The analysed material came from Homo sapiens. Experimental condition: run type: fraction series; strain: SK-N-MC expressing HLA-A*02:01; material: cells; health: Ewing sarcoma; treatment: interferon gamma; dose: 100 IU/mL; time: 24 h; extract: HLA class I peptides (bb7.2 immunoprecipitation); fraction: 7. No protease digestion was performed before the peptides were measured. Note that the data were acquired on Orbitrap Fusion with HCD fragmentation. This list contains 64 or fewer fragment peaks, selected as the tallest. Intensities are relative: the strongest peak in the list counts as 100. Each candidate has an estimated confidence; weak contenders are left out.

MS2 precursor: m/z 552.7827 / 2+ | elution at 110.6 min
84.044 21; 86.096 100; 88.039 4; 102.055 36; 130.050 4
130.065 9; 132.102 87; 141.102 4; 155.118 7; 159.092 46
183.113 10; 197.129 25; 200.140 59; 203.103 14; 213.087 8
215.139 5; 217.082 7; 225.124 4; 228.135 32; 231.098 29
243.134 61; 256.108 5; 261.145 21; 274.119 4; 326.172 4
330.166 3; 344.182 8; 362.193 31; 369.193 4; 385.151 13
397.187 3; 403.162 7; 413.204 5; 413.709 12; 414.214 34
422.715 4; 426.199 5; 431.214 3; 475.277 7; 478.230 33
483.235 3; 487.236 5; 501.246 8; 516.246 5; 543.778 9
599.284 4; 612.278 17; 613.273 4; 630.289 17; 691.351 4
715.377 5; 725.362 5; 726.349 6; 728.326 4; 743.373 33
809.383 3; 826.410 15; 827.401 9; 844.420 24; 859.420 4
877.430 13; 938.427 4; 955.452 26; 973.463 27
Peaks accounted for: {"84.04": "imm. E-H2O", "86.10": "imm. L/I", "102.06": "imm. E", "132.10": "y_1", "159.09": "imm. W", "197.13": "int(IT-H2O)", "200.14": "a_2", "203.10": "int(TE-CO)", "213.09": "int(TE-H2O)", "215.14": "int(IT)", "217.08": "int(SE)", "228.14": "b_2", "231.10": "int(TE)", "243.13": "y_2-H2O", "256.11": "int(WS-H2O)", "261.15": "y_2", "274.12": "int(WS)", "330.17": "int(SEI)", "344.18": "y_3-H2O", "362.19": "y_3", "385.15": "int(WSE-H2O)", "397.19": "b_3-NH3", "403.16": "int(WSE)", "414.21": "b_3", "431.21": "int(SEIT)", "475.28": "y_4", "483.24": "b_4-H2O", "501.25": "b_4", "516.25": "int(LWSE)", "543.78": "p-H2O(2+)", "612.28": "b_5-H2O", "630.29": "b_5", "691.35": "y_6", "715.38": "a_6", "725.36": "b_6-H2O", "726.35": "b_6-NH3", "743.37": "b_6", "826.41": "b_7-H2O", "827.40": "b_7-NH3", "844.42": "b_7", "859.42": "y_7-H2O", "877.43": "y_7", "955.45": "b_8-H2O", "973.46": "b_8"}
Candidates, best first:
1. NLWSEITEL - 99%
Modifications: none
Molecular formula: C50H77N11O17
Calculated monoisotopic mass: 1103.5499 Da
Mass error: +0.9 ppm
Share of listed intensity explained: 87%
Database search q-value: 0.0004
Protein: Leucine-rich PPR motif-containing protein, mitochondrial (LRPPRC, P42704)
Protein positions: 555-563
Taxon: Homo sapiens
Measured neutral mass: 1103.551 Da
Order not shown by the fragments: N1-L2